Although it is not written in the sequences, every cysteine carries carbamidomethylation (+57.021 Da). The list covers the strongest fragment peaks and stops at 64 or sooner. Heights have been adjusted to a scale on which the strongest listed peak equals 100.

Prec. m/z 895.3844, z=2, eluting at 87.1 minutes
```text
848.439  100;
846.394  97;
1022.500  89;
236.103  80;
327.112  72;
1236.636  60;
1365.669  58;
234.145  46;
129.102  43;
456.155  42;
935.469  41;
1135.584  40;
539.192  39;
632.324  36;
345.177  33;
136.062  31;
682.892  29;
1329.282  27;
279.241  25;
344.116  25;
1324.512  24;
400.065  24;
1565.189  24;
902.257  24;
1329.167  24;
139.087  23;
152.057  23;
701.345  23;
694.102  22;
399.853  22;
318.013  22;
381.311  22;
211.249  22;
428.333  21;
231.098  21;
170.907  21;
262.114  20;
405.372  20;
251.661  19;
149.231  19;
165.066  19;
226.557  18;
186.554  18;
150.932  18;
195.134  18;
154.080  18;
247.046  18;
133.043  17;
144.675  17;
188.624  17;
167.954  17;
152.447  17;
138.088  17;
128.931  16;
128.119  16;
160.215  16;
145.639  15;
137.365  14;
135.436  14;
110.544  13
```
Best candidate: S(ph)PCETISSPSSTLESK - 90%
Modified residues: phosphorylation on S1
Elemental formula: C69H117N18O33PS
Monoisotopic mass: 1788.7489 Da
Precursor mass error: +3.0 ppm
Matched intensity: 42%
Backbone bonds with an ion: 7 of 15
From protein: Protein TANC1 (Tanc1, Q0VGY8)
Assignments:
129.10: y1-H2O
133.04: Imm-C(cam)
234.15: y2
247.05: b2-H2O
327.11: b3-H3PO4
345.18: y3-H2O
456.16: b4-H3PO4
846.39: precursor-H3PO4++
848.44: y8
935.47: y9
1022.50: y10
1135.58: y11
1236.64: y12
1365.67: y13

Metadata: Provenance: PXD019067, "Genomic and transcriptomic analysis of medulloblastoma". Sample origin: Mus musculus. Sample conditions: material: cerebellar neural progenitor cells (primary culture); extract: phosphopeptides. Peptides were generated by digestion with trypsin. The instrument used was LTQ Orbitrap Elite.